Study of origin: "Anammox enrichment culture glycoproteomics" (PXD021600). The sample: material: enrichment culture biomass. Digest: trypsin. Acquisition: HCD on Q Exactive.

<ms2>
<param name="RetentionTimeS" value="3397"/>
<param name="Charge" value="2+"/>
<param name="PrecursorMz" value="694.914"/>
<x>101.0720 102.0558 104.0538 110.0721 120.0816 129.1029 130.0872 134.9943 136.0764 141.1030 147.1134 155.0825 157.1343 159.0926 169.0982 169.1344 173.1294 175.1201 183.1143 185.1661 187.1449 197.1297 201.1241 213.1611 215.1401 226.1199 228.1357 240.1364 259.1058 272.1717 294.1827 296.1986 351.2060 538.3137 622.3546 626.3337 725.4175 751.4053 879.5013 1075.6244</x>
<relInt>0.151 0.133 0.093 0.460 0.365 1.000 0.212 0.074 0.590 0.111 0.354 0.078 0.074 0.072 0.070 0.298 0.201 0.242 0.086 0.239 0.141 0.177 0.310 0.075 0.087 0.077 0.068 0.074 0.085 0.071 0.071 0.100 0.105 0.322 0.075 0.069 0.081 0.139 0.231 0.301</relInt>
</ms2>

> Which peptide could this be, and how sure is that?
LSIPVKETAVGFK
Estimated confidence: 99%
Not ruled out: nothing close

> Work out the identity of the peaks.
[(129.1029, "y1-18"), (120.0816, "Imm-F"), (147.1134, "y1"), (538.3137, "y10^2+"), (201.1241, "b2"), (1075.6244, "y10"), (879.5013, "y8"), (130.0872, "y1-17"), (173.1294, "a2"), (751.4053, "y7"), (102.0558, "Imm-E"), (351.2060, "y3"), (296.1986, "b3-18"), (183.1143, "b2-18"), (622.3546, "y6"), (294.1827, "y2"), (228.1357, "int AVG")]